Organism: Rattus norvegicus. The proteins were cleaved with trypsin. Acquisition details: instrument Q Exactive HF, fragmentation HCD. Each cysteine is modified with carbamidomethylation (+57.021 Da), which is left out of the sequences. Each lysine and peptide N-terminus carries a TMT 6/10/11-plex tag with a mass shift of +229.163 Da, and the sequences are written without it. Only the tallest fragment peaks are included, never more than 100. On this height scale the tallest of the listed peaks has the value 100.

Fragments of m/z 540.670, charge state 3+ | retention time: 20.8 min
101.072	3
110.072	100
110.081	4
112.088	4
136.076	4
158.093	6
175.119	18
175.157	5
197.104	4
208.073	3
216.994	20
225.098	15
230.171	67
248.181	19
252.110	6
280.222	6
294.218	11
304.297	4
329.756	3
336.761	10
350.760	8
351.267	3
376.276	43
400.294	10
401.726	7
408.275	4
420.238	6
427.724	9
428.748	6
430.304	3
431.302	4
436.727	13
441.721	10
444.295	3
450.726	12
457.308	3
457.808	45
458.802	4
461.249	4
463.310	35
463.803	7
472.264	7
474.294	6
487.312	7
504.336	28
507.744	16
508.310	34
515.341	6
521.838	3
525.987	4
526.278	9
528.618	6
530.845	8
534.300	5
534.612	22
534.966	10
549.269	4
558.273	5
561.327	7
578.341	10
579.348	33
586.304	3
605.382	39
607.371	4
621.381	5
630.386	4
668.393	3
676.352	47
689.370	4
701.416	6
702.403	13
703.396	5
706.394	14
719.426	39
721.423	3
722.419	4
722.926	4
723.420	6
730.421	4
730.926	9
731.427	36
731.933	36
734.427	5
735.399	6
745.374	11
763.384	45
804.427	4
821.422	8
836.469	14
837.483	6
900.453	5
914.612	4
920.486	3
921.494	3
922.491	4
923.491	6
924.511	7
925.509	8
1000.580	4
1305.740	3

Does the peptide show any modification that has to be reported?
Yes. Mods: deamidation on N6.

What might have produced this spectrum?
KIVDQN(deam)SK, almost certain, 99%

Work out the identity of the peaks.
m/z 101.072: immonium Q
m/z 230.171: whole tag
m/z 294.218: b1^2+
m/z 350.760: b2^2+
m/z 376.276: y1
m/z 400.294: b3^2+
m/z 457.808: b4^2+
m/z 463.310: y2
m/z 521.838: b5^2+
m/z 578.341: y3
m/z 579.348: b6^2+
m/z 689.370: y4-NH3
m/z 706.394: y4
m/z 821.422: y5
m/z 914.612: b4
m/z 920.486: y6
m/z 921.494: y6 iso1
m/z 922.491: y6 iso2